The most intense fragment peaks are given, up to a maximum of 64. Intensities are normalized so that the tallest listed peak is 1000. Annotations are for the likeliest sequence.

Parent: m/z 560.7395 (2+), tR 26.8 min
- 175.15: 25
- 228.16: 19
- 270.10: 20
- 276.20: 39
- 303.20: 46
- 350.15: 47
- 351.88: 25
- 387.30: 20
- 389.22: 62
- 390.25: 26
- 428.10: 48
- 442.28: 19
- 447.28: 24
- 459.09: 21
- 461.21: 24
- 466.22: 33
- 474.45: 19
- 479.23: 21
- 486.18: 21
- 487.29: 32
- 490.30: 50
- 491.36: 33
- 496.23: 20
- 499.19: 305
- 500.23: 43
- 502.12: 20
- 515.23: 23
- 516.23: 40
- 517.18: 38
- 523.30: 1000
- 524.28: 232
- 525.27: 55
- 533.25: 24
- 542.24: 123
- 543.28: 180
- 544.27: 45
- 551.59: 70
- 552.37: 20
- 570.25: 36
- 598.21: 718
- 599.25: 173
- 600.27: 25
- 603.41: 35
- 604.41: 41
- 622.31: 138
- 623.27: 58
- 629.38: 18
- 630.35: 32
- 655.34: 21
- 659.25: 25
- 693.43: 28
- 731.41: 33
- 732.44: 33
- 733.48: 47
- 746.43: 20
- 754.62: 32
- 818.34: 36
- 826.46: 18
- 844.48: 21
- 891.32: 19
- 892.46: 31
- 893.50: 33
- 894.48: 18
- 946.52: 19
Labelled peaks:
m/z 523.30: y4
m/z 598.21: b5
m/z 499.19: b4
m/z 524.28: y4 M+1
m/z 599.25: b5 M+1
m/z 622.31: y5
m/z 623.27: y5 M+1
m/z 428.10: b3
m/z 303.20: y2
m/z 500.23: b4 M+1
m/z 570.25: a5
m/z 818.34: b7
m/z 466.22: y3
m/z 693.43: y6
m/z 175.15: y1
m/z 655.34: b6
What it could be:
1. C(+47.98)EFAVGYQR (fairly high)
Formula: C47H69N13O17S
Theoretical neutral mass: 1119.4655 Da
Precursor mass error: -0.9 ppm
Matched intensity: 64%
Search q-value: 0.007
Protein match: Leucine--tRNA ligase, cytoplasmic (LARS1, Q9P2J5)
Position in protein: 70-78
Organism: Homo sapiens
Order not shown by the fragments: C1-F3

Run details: Biological source: Homo sapiens. Conditions of this sample: strain: HEK293T; material: cells; extract: anti-Flag affinity purification eluate, in-gel tryptic digest. The digest was prepared with trypsin. Acquisition details: instrument Orbitrap Fusion Lumos, fragmentation CID. Fragment tolerance: 0.5 m/z.